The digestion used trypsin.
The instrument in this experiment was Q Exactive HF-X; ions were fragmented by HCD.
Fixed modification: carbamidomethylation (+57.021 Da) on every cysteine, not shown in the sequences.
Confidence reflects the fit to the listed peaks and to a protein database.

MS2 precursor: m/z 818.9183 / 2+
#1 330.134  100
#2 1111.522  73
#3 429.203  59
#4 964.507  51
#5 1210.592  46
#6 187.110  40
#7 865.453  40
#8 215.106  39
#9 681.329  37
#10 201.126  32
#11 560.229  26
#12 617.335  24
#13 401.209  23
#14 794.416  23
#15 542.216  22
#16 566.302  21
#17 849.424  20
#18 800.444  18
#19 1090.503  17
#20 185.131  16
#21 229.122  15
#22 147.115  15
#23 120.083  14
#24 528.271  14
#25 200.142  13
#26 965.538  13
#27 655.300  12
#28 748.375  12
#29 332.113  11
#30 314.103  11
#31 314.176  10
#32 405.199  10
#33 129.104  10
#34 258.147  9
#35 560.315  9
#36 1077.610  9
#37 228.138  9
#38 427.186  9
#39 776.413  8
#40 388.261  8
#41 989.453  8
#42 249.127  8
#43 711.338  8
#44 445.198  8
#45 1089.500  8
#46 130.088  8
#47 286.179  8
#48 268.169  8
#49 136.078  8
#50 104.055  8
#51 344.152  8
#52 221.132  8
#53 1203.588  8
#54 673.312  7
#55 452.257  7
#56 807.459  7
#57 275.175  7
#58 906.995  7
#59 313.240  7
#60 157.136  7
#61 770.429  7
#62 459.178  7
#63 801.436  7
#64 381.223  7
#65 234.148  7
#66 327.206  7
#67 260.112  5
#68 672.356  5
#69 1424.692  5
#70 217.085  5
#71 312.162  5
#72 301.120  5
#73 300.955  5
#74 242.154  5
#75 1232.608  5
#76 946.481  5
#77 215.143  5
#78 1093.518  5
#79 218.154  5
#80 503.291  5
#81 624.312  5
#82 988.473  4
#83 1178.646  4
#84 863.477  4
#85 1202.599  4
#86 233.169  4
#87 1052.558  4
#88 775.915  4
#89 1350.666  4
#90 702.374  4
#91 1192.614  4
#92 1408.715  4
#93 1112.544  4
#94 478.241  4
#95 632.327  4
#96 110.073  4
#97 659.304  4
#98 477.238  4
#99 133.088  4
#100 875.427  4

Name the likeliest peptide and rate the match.
DIDDTIVAIN(deam)NAFSK
Conf.: 98%

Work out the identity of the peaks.
- imm(F), 120.083
- y1-H2O, 129.104
- y1-NH3, 130.088
- y1, 147.115
- a2, 201.126
- b2, 229.122
- y2, 234.148
- int(N(deam)NA), 301.120
- int(DDT-H2O), 314.103
- int(DDT), 332.113
- b3, 344.152
- y3, 381.223
- int(IDDT), 445.198
- y4, 452.257
- b4, 459.178
- b5-H2O, 542.216
- b5, 560.229
- y5, 566.302
- b6-H2O, 655.300
- b6, 673.312
- y6, 681.329
- y7-H2O, 776.413
- y7, 794.416
- y8, 865.453
- y10, 1077.610
- y13, 1408.715

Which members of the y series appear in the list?
y1, y2, y3, y4, y5, y6, y7, y8, y10 and y13.